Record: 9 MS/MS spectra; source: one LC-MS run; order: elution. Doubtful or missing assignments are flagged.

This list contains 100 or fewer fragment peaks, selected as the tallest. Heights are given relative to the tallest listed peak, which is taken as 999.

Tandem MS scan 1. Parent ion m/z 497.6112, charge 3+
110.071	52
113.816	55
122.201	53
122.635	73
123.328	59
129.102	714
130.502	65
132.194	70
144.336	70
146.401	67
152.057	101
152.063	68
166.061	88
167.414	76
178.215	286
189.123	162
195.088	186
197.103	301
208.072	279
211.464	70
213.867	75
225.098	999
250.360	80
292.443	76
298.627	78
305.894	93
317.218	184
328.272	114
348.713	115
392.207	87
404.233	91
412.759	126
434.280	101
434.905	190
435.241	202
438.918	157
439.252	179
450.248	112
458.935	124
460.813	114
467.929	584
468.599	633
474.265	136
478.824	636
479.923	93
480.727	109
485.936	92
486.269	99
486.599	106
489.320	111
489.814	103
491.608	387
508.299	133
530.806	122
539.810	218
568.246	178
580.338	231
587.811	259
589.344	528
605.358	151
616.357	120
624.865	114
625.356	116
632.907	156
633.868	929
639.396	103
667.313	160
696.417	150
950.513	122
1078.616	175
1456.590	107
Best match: SHGSAQVKGHGKKVA
Estimated confidence: secure
Not ruled out: none
Chemical formula: C63H107N23O19
Share of listed intensity explained: 38%
Neutral mass: 1489.812 Da
Peak assignments: 225.098 [b2] | 633.868 [y13++] | 468.599 [y14+++] | 491.608 [precursor-H2O+++] | 197.103 [a2] | 587.811 [b12++] | 317.218 [y3] | 568.246 [b6] | 189.123 [y2] | 667.313 [b7] | 605.358 [y12++] | 696.417 [y7] | 412.759 [y8++] | 625.356 [y13-NH3++] | 348.713 [y7++] | 624.865 [y13-H2O++] | 639.396 [y6] | 110.071 [imm(H)]

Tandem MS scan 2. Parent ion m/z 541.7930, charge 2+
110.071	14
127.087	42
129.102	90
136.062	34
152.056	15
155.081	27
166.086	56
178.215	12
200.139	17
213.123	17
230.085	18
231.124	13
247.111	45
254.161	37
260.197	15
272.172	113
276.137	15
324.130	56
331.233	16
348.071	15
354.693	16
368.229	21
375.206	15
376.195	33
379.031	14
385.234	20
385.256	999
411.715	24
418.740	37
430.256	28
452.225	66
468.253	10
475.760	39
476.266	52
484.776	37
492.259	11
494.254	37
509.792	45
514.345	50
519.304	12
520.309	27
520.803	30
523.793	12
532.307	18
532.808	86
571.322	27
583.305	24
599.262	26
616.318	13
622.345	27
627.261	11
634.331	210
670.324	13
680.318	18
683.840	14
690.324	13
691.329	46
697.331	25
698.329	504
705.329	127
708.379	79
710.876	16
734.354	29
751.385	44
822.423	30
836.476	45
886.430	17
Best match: VM[Oxidation]KHADPRI
Estimated confidence: secure
Not ruled out: none
Chemical formula: C46H79N15O13S
Share of listed intensity explained: 62%
Neutral mass: 1081.571 Da
Peak assignments: 385.256 [y3] | 698.329 [b6] | 634.331 [b6-CH4SO] | 708.379 [y6] | 452.225 [internal KHAD] | 324.130 [internal HAD] | 247.111 [b2] | 509.792 [precursor-CH4SO++] | 836.476 [y7] | 254.161 [internal PR] | 418.740 [y7++] | 494.254 [b4-H2O] | 571.322 [y5] | 583.305 [b5] | 368.229 [y3-NH3] | 680.318 [b6-H2O] | 354.693 [y6++] | 375.206 [b3] | 276.137 [internal M[Oxidation]K] | 110.071 [imm(H)] | 519.304 [b5-CH4SO] | 492.259 [y8++]

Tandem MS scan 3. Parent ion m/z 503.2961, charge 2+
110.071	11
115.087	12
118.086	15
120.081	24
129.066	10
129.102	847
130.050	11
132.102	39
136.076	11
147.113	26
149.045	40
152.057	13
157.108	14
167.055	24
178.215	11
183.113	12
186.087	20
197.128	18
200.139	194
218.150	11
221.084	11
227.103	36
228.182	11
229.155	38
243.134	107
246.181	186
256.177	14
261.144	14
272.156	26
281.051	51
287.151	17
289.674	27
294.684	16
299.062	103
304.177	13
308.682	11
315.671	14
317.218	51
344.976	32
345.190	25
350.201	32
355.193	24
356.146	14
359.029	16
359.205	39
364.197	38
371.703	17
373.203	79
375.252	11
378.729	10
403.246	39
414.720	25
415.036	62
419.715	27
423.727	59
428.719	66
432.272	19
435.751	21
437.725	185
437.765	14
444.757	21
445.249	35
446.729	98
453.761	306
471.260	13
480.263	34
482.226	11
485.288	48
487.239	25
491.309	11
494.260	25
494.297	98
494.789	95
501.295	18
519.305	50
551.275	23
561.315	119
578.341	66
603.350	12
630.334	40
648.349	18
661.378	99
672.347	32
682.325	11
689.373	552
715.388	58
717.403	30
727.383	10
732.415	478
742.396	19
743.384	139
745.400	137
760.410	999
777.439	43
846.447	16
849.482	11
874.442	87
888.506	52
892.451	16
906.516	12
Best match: RVFTGQAKV
Estimated confidence: secure
Not ruled out: none
Chemical formula: C45H76N14O12
Share of listed intensity explained: 47%
Neutral mass: 1004.578 Da
Peak assignments: 760.410 [b7] | 689.373 [b6] | 732.415 [a7] | 200.139 [internal AK] | 246.181 [y2] | 743.384 [b7-NH3] | 561.315 [b5] | 661.378 [a6] | 888.506 [b8] | 317.218 [y3] | 403.246 [b3] | 229.155 [y2-NH3] | 672.347 [b6-NH3] | 272.156 [b5-H2O++] | 345.190 [b6++] | 120.081 [imm(F)] | 444.757 [b8++] | 435.751 [b8-H2O++] | 186.087 [internal GQ] | 742.396 [b7-H2O] | 371.703 [b7-H2O++] | 118.086 [y1] | 256.177 [b2] | 603.350 [y6] | 375.252 [a3] | 849.482 [y8] | 228.182 [a2]

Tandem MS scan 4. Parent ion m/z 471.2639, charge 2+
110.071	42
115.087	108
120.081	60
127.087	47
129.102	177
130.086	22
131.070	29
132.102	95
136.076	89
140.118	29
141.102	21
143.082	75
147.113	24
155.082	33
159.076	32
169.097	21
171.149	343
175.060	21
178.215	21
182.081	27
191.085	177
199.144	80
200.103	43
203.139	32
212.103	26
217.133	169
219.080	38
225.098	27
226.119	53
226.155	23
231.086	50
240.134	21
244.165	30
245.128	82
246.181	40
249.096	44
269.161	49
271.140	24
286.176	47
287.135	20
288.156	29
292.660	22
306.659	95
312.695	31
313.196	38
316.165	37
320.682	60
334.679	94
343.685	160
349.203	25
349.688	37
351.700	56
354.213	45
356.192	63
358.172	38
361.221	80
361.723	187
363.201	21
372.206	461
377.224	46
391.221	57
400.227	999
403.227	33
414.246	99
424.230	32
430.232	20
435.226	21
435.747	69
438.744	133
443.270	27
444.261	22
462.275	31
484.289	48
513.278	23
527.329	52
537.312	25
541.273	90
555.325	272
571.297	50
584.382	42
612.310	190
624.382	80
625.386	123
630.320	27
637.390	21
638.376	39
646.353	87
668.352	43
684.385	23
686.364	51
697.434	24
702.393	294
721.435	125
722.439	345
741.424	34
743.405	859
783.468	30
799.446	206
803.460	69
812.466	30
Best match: AAPFAKSHL
Estimated confidence: secure
Not ruled out: none
Chemical formula: C44H68N12O11
Share of listed intensity explained: 30%
Neutral mass: 940.513 Da
Peak assignments: 400.227 [y7++] | 702.393 [y6] | 555.325 [y5] | 799.446 [y7] | 115.087 [a2] | 132.102 [y1] | 143.082 [b2] | 435.747 [y8++] | 356.192 [y3] | 120.081 [imm(F)] | 391.221 [y7-H2O++] | 351.700 [y6++] | 269.161 [y2] | 484.289 [y4] | 668.352 [internal PFAKSH] | 110.071 [imm(H)] | 316.165 [internal APF] | 424.230 [internal AKSH] | 537.312 [y5-H2O] | 684.385 [y6-H2O] | 444.261 [internal PFAK] | 240.134 [b3]

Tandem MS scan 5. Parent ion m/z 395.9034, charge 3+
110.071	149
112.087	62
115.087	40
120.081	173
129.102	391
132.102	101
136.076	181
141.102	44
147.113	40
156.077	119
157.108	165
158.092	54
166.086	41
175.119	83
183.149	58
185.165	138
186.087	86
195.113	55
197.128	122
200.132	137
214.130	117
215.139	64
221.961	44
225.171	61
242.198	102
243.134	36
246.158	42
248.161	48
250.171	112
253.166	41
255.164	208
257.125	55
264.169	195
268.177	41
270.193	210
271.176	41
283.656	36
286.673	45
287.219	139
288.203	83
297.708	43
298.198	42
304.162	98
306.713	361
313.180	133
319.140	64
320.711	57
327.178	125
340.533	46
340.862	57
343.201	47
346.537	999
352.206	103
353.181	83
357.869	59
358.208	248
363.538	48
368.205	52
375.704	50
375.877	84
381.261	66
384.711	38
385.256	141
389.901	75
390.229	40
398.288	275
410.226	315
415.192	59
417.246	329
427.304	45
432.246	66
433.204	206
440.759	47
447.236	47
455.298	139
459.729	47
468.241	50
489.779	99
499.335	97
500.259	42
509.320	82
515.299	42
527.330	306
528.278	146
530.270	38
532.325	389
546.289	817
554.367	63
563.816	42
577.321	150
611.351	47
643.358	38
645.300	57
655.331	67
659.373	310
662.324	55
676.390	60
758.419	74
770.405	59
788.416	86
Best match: RLKEIEERL
Estimated confidence: uncertain
Not ruled out: RIKELEERI [uncertain]
The sequence fits with Ile and with Leu.
Neutral mass: 1184.688 Da
Peak assignments, taking the likeliest candidate: 546.289 [y4] | 417.246 [y3] | 659.373 [y5] | 527.330 [b4] | 398.288 [b3] | 270.193 [b2] | 255.164 [b4-H2O++] | 264.169 [b4++] | 528.278 [y4-H2O] | 242.198 [a2] | 132.102 [y1] | 499.335 [a4] | 788.416 [y6] | 288.203 [y2] | 509.320 [b4-H2O] | 389.901 [precursor-H2O+++] | 381.261 [b3-NH3] | 112.087 [imm(R-NH3)] | 415.192 [internal EER] | 770.405 [y6-H2O] | 320.711 [b5++] | 515.299 [y8++] | 271.176 [y2-NH3] | 253.166 [b2-NH3] | 390.229 [precursor-NH3+++]

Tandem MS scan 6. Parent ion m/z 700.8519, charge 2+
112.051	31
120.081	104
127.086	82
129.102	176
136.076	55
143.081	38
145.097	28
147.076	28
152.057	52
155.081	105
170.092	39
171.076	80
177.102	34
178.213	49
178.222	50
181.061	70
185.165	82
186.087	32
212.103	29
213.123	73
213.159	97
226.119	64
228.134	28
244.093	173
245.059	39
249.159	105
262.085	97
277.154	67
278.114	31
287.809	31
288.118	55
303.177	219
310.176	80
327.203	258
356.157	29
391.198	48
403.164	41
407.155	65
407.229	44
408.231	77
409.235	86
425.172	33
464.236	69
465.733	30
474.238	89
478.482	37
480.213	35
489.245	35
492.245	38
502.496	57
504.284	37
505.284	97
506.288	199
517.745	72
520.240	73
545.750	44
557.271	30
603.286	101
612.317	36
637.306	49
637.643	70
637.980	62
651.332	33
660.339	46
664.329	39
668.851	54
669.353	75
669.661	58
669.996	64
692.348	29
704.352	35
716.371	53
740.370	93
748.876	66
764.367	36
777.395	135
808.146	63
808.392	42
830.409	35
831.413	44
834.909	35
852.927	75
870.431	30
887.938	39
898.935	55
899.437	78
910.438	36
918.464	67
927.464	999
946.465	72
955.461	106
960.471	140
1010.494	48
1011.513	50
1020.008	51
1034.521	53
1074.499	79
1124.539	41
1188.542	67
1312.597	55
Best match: VLNM[Oxidation]PNLNADQR
Estimated confidence: secure
Not ruled out: none
Chemical formula: C57H97N19O20S
Share of listed intensity explained: 35%
Neutral mass: 1399.689 Da
Peak assignments: 927.464 [y8] | 327.203 [b3] | 303.177 [y2] | 603.286 [y5] | 213.159 [b2] | 474.238 [b4] | 185.165 [a2] | 310.176 [b3-NH3] | 1074.499 [y9] | 669.353 [precursor-CH4SO++ M+1] | 464.236 [y8++] | 1188.542 [y10] | 668.851 [precursor-CH4SO++] | 716.371 [y6] | 1034.521 [b10-CH4SO] | 1010.494 [y9-CH4SO] | 1124.539 [y10-CH4SO] | 910.438 [y8-NH3] | 489.245 [y4] | 830.409 [y7]

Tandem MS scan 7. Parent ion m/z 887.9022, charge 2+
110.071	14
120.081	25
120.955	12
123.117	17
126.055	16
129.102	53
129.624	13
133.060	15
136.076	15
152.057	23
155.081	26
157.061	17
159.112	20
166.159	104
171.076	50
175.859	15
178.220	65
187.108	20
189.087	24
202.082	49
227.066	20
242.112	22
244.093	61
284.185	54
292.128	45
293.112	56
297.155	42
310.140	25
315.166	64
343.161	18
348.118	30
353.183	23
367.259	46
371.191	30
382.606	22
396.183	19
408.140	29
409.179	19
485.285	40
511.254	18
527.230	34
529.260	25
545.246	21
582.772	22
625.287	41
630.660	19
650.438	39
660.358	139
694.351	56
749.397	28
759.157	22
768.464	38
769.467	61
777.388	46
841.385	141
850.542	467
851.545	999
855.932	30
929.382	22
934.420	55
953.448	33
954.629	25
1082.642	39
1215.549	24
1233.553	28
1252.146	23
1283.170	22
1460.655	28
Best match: NSIIEHM[Oxidation]PPESVDQY
Estimated confidence: probable
Not ruled out: none
Chemical formula: C76H115N19O28S
Share of listed intensity explained: 19%
Neutral mass: 1773.790 Da
Peak assignments: 841.385 [b7] | 315.166 [b3] | 694.351 [b6] | 293.112 [y2-NH3] | 934.420 [y8] | 202.082 [b2] | 777.388 [b7-CH4SO] | 292.128 [y2-H2O] | 297.155 [b3-H2O] | 408.140 [y3-NH3] | 1460.655 [y12] | 1233.553 [b11-H2O] | 310.140 [y2] | 582.772 [b10++] | 136.076 [imm(Y)] | 110.071 [imm(H)]

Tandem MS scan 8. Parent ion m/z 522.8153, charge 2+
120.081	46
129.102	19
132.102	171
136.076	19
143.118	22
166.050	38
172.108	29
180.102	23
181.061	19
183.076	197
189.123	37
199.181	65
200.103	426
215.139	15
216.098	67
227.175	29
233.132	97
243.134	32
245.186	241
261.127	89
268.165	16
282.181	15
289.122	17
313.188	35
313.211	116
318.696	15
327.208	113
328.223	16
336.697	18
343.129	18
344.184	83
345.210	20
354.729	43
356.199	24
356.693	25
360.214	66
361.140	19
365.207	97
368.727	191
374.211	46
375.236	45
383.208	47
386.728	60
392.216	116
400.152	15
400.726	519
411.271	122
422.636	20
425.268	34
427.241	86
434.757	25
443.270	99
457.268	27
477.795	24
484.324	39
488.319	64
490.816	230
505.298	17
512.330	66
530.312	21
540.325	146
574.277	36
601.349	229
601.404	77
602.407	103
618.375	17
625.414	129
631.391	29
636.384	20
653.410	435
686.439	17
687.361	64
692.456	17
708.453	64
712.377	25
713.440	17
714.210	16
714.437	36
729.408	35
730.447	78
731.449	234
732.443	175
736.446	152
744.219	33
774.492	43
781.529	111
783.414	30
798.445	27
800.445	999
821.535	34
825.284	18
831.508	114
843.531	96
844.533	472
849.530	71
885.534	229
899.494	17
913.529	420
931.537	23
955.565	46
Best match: AQARIIM[Oxidation]LI
Estimated confidence: secure
Not ruled out: none
Chemical formula: C46H85N13O12S
Share of listed intensity explained: 56%
Neutral mass: 1043.616 Da
Peak assignments: 800.445 [b7] | 400.726 [b7++] | 653.410 [b6] | 200.103 [b2] | 913.529 [b8] | 245.186 [y2] | 490.816 [precursor-CH4SO++] | 885.534 [a8] | 183.076 [b2-NH3] | 132.102 [y1] | 736.446 [b7-CH4SO] | 540.325 [b5] | 625.414 [a6] | 327.208 [b6++] | 781.529 [y7-CH4SO] | 233.132 [internal IM[Oxidation]-CO] | 261.127 [internal IM[Oxidation]] | 427.241 [b4] | 849.530 [b8-CH4SO] | 512.330 [a5] | 374.211 [y3-H2O] | 774.492 [y6] | 783.414 [b7-NH3] | 172.108 [a2] | 227.175 [y2-H2O] | 457.268 [b8++] | 530.312 [internal RIIM[Oxidation]] | 636.384 [b6-NH3] | 328.223 [y3-CH4SO] | 318.696 [b6-NH3++]
Probable co-eluting peptide: AQLELISRL (2+), giving 313.188 [b3] | 375.236 [y3] | 488.319 [y4] | 601.404 [y5] | 730.447 [y6] | 843.531 [y7]

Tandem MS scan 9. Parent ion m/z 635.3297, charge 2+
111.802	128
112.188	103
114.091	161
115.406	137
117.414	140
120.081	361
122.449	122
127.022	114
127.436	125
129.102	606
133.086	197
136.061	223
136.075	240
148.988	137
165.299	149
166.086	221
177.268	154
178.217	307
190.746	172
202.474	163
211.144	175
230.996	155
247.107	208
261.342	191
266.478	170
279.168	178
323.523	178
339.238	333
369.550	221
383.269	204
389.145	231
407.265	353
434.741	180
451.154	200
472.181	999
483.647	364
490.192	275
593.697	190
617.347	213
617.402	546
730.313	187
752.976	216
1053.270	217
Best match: [Gln->pyro-Glu]-QYNTYPIKLF
Estimated confidence: secure
Not ruled out: none
Chemical formula: C63H88N12O16
Share of listed intensity explained: 39%
Neutral mass: 1268.645 Da
Peak assignments: 472.181 [b4-H2O] | 617.402 [y5] | 120.081 [imm(F)] | 407.265 [y3] | 339.238 [internal PIK] | 490.192 [b4] | 136.075 [imm(Y)] | 389.145 [b3] | 166.086 [y1] | 247.107 [a2] | 279.168 [y2]

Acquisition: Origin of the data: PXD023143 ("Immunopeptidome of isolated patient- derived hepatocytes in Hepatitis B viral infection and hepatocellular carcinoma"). organism=Homo sapiens. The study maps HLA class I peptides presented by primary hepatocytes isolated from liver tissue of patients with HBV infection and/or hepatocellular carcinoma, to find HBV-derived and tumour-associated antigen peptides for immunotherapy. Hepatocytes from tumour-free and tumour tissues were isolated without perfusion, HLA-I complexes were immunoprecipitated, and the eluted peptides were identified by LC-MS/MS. Experimental condition: extract: HLA-I bound peptides (immunoprecipitation). Enzyme: none (no digestion step). The spectra come from Orbitrap Fusion Lumos, and fragmentation was by HCD.